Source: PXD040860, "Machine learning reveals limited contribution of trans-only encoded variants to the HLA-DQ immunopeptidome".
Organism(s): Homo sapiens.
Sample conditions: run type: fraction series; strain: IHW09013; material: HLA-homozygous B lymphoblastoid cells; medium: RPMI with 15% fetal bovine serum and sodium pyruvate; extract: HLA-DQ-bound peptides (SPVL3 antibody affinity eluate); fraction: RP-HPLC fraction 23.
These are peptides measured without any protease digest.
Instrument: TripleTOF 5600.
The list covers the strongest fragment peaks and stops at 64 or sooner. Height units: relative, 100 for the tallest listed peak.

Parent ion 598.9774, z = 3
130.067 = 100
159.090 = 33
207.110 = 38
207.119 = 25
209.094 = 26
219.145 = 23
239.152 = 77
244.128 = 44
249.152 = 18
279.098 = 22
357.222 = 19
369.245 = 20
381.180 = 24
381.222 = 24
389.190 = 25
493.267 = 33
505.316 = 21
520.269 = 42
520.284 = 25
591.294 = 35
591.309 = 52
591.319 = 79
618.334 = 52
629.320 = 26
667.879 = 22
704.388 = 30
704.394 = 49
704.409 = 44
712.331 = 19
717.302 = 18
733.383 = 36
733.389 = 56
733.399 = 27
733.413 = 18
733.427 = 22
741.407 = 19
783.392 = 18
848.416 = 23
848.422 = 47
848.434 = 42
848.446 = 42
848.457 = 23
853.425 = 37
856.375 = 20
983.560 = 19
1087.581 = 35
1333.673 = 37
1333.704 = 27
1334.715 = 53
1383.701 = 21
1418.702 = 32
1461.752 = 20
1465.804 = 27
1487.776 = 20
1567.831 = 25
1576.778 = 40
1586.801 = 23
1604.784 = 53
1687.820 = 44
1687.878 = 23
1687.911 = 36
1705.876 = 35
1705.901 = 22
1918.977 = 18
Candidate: KDYIALNEDLRSWTA
ID confidence: favoured
Alternative assignments: KDYLALNEDLRSWTA, outside chance
Precursor neutral mass: 1793.910 Da
Marked peaks for the first candidate:
ion	m/z
imm W	159.090
b2	244.128
LRS internal	357.222
b4	520.284
b5	591.309
y11-H2O(2+)	629.320
b6	704.394
y6	733.399
y7	848.422
b14(2+)	853.425
b12	1418.702
b13-H2O	1586.801
b13	1604.784
b14-H2O	1687.820
b14	1705.876